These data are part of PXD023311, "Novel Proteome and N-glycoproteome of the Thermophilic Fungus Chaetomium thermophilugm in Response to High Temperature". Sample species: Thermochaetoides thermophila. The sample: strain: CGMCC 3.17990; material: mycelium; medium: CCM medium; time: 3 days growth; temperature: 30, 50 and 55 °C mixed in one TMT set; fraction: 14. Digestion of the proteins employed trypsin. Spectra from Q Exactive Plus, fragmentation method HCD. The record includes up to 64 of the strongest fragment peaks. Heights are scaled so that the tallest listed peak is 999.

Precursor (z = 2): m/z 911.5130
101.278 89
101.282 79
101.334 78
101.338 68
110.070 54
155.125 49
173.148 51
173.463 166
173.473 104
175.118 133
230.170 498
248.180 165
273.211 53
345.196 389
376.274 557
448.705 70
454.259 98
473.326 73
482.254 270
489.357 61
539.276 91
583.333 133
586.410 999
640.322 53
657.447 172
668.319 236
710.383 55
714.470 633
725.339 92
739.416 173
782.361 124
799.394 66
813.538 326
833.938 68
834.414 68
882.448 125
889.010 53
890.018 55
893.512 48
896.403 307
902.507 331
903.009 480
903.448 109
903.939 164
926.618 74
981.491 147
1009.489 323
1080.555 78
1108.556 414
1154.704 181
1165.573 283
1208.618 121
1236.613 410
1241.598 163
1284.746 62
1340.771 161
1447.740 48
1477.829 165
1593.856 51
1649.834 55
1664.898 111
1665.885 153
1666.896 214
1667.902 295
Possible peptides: {"[TMT6plex]-DHGEGGNIVGAPLK[TMT6plex]": "confident, 99%"}
Molecular formula: C74[13C]8H134N20[15N]2O24
Calculated mass: 1821.0150 Da
Matched intensity: 72%
Bond coverage: 13 of 13
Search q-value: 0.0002
From protein: Orotate phosphoribosyltransferase (CTHT_0029650, G0S8F0)
Organism: Chaetomium thermophilum
Fragment matches:
376.274	y1+
489.357	y2+
586.410	y3+
657.447	y4+
714.470	y5+
813.538	y6+
926.618	y7+
1154.704	y10+
1340.771	y12+
1477.829	y13+
739.416	y13++
345.196	b1+
482.254	b2+
539.276	b3+
668.319	b4+
725.339	b5+
782.361	b6+
896.403	b7+
448.705	b7++
1009.489	b8+
1108.556	b9+
1165.573	b10+
1236.613	b11+
454.259	a2+
640.322	a4+
981.491	a8+
1080.555	a9+
1208.618	a11+
902.507	precursor-H2O++
110.070	imm H
230.170	intact tag
903.009	precursor-H2O++ M+1